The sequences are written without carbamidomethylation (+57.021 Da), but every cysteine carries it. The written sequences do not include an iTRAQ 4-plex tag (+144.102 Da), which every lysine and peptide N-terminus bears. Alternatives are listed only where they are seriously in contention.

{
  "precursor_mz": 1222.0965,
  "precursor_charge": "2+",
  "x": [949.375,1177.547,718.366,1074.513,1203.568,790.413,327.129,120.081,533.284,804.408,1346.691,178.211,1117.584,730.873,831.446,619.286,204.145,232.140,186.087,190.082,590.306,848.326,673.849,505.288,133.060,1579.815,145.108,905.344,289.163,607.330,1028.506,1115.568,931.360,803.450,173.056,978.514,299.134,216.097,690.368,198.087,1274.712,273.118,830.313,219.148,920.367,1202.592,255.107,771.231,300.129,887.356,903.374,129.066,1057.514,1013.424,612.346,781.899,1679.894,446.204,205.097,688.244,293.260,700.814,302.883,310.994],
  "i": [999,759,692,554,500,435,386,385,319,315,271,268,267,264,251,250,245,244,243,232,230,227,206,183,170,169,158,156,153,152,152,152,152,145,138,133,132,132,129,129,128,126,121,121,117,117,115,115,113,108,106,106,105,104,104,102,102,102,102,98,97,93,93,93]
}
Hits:
- SGPFGQIFRPDNFVFGQSGAGN - 0.99
Monoisotopic mass: 2442.1838 Da | Precursor mass error: -2.2 ppm | Matched intensity: 47% | Observed mass: 2442.178 Da | Peptide ends: one end was not made by the enzyme | Residues the ladder does not order: P3-F4, R9-D11, V14-A20
What each peak is: {"y1": 133.060, "y2": 190.082, "b1": 232.140, "b2": 289.163, "b4": 533.284, "b5": 590.306, "b6": 718.366, "b7": 831.446, "b8": 978.514, "b11": 1346.691, "b11²⁺": 673.849, "b12²⁺": 730.873, "b13²⁺": 804.408, "y2-NH3": 173.056, "y4-H2O": 300.129, "b9-NH3": 1117.584, "a1": 204.145, "a4": 505.288, "a6": 690.368, "a7": 803.450, "int GAG": 186.087, "int SGA-H2O": 198.087, "int SGA": 216.097, "int GQS-H2O": 255.107, "int GQS": 273.118, "int PDN": 327.129, "imm. F": 120.081, "whole tag": 145.108}

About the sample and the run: Biological source: Mus musculus. Digestion enzyme: trypsin. Measured on Q Exactive.